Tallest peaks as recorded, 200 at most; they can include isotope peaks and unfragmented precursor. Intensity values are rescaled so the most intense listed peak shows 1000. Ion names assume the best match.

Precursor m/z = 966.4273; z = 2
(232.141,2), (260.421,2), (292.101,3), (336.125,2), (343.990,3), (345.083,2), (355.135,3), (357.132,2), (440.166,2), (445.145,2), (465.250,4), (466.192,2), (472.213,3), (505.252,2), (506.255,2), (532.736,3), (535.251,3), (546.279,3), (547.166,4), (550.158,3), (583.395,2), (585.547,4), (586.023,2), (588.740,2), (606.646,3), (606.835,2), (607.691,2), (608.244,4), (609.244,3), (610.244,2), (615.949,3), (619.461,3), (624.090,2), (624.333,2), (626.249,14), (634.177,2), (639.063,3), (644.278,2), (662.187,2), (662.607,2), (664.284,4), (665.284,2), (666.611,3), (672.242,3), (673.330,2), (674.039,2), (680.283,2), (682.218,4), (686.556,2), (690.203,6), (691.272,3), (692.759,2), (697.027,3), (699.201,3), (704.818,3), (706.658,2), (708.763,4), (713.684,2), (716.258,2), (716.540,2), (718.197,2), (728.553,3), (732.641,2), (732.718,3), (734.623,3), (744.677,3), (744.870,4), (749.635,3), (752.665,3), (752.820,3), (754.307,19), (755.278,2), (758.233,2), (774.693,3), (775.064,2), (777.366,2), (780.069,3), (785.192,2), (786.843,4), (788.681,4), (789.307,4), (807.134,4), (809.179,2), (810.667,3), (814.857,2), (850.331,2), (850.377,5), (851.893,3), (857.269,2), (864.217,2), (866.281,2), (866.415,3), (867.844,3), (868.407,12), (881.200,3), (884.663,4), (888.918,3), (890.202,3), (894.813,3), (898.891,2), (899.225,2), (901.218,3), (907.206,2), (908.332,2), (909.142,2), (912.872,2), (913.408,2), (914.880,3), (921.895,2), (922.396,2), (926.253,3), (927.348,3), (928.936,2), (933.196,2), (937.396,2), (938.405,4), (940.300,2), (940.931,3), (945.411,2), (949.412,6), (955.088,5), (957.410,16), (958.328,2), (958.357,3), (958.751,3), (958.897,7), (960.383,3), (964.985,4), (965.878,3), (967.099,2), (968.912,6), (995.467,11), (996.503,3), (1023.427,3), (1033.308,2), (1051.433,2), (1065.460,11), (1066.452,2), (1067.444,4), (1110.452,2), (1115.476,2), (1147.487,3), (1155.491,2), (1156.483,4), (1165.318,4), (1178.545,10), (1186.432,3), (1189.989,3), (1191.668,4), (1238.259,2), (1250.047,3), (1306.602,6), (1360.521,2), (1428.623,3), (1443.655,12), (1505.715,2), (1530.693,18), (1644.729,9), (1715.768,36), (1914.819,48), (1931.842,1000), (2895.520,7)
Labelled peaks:
232.14	y2 +GR
664.28	y6
777.37	y7 +L
937.40	y8 +C[+57.0215]
1065.46	y9 +Q
1178.55	y10 +L
1306.60	y11 +Q
1443.66	y12 +H
1530.69	y13 +S
1644.73	y14 +N
1715.77	y15 +A
626.25	b6
754.31	b7 +Q
995.47	b9 +LQ
1155.49	b10 +C[+57.0215]
1428.62	b12 +LC[+57.0215]
608.24	b6-H2O
850.38	b8-NH3
957.41	precursor-H2O++
1931.84	precursor
609.24	b6-H2O 13C
610.24	b6-H2O 13C2
665.28	y6 13C
Candidate: TDANSHQLQC[+57.0215]LC[+57.0215]TGNGR, probability 0.90
Precursor error: +1.4 ppm | Share of listed intensity explained: 73% | Bonds covered: 12 of 16 | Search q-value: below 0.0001 | Protein: Fibronectin (FN1, A0A674EFQ1) | Location: 247-263 | Residues the ladder does not order: T1-D2, T13-N15, G16-R17

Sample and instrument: Enzyme used for proteolysis: trypsin. MS instrument: timsTOF Pro.